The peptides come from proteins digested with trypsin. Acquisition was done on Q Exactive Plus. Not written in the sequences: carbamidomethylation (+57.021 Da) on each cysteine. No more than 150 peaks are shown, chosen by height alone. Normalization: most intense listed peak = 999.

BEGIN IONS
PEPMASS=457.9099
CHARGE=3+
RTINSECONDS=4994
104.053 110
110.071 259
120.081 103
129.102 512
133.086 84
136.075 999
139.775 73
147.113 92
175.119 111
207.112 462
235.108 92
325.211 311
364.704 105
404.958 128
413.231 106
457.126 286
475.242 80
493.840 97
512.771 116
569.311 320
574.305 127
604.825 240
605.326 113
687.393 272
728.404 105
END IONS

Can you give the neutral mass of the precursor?
Neutral mass: 1370.708 Da; formula: (m/z − 1.00728) × 3.

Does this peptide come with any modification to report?
No, there is none to report.

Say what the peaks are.
mz,ion
175.119,y1
475.242,y3
574.305,y4
687.393,y5
512.771,y8 2+
569.311,y9 2+
604.825,y10 2+
235.108,b2
207.112,a2
110.071,imm H
136.075,imm Y
605.326,y10 2+ 13C

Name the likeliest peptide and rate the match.
YALEAHLVHYR
Chance of being right: 99%

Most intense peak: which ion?
It is imm Y at m/z 136.075: the immonium ion of tyrosine.

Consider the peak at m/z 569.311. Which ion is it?
The m/z 569.311 peak is y9 2+, meaning the last 9 residues (LEAHLVHYR), charge 2+.

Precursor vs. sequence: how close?
theoretical_mz=457.9104; error=-1.2 ppm.

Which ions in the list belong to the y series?
y1, y3, y4, y5, y8, y9 and y10.